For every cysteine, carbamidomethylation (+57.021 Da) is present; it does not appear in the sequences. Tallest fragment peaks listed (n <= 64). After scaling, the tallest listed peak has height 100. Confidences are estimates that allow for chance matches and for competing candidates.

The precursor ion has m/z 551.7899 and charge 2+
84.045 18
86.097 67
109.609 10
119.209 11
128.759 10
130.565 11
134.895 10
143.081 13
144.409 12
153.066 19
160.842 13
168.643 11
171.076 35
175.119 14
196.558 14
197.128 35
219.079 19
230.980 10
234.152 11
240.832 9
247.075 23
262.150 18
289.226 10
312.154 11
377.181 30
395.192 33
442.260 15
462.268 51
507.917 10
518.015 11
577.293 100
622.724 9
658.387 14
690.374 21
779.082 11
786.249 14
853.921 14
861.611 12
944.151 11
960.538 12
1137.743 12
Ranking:
  (pyro)-QLSTLDSLSR (near certain, 99%)
Matched intensity: 47%; Neutral mass: 1101.565 Da; Order taken from the database: Q1-S3, S7-L8
Peak assignments: {"a1": 84.045, "imm L/I": 86.097, "y1": 175.119, "a2": 197.128, "y2": 262.150, "b3": 312.154, "b4-18": 395.192, "y4": 462.268, "y5": 577.293, "y6": 690.374}

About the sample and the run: Organism of origin: Sparus aurata. The sample: material: liver; trial: overcrowding; time: 54 days. The digestion used trypsin. Recorded on Q Exactive.